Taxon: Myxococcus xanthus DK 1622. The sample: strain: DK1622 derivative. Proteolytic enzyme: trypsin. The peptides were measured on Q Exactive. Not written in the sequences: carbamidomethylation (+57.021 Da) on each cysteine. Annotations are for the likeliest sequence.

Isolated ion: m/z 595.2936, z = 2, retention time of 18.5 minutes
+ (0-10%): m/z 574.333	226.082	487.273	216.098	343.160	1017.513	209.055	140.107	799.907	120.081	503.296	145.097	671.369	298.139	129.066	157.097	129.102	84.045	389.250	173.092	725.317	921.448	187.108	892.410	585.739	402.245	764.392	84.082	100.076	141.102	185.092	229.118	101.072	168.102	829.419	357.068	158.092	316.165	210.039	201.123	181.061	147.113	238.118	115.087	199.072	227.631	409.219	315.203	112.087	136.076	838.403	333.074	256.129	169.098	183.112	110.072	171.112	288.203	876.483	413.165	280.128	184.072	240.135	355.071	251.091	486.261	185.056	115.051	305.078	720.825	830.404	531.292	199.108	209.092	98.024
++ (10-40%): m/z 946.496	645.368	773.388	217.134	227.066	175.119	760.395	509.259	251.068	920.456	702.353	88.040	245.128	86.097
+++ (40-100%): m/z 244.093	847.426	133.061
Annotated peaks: 175.119 y(1), 288.203 y(2), 389.250 y(3), 503.296 y(4), 574.333 y(5), 645.368 y(6), 760.395 y(7), 847.426 y(8), 946.496 y(9), 244.093 b(2), 343.160 b(3), 158.092 y(1)-NH3, 829.419 y(8)-H2O, 830.404 y(8)-NH3, 226.082 b(2)-H2O, 227.066 b(2)-NH3, 413.165 b(4)-NH3, 88.040 a(1), 216.098 a(2), 169.098 internal VS-H2O, 187.108 internal VS, 84.045 imm(Q-NH3), 86.097 imm(L/I), 101.072 imm(Q), 112.087 imm(R-NH3)
ID: DQVSDAANTLR
How sure: 99%
Modified residues: none | Bond coverage: 9 of 10 | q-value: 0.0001 | Protein: Uncharacterized protein (MXAN_1366, Q1DCK0)